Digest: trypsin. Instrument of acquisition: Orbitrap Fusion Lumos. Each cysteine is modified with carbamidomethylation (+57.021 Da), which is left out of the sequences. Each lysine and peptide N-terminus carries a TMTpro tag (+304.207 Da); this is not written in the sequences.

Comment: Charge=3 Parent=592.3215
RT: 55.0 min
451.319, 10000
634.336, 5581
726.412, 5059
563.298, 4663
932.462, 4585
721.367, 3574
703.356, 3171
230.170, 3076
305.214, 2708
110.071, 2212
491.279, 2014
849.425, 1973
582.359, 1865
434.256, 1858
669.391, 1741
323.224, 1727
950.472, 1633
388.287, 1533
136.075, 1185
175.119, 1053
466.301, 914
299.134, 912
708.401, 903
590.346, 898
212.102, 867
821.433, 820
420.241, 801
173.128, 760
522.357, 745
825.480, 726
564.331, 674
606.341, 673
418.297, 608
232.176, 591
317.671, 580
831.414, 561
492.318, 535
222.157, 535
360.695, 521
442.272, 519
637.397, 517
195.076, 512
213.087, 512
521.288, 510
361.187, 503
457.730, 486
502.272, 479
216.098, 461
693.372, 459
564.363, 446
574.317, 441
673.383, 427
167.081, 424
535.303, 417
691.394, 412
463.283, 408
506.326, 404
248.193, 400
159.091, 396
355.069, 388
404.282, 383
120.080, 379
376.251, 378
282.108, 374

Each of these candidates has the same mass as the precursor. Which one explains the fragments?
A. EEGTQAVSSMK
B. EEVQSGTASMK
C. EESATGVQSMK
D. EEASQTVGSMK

D; EEASQTVGSMK.

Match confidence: firm, 99%
Peak identities: {"internal-SQ": 216.10, "cleaved tag": 305.21, "b1": 434.26, "y1": 451.32, "a2": 535.30, "b2": 563.30, "y2": 582.36, "a3": 606.34, "b3": 634.34, "y3": 669.39, "a4": 693.37, "b4-18": 703.36, "y4-18": 708.40, "b4": 721.37, "y4": 726.41, "a5": 821.43, "y5": 825.48, "b5-18": 831.41, "b5": 849.43, "b6-18": 932.46, "b6": 950.47}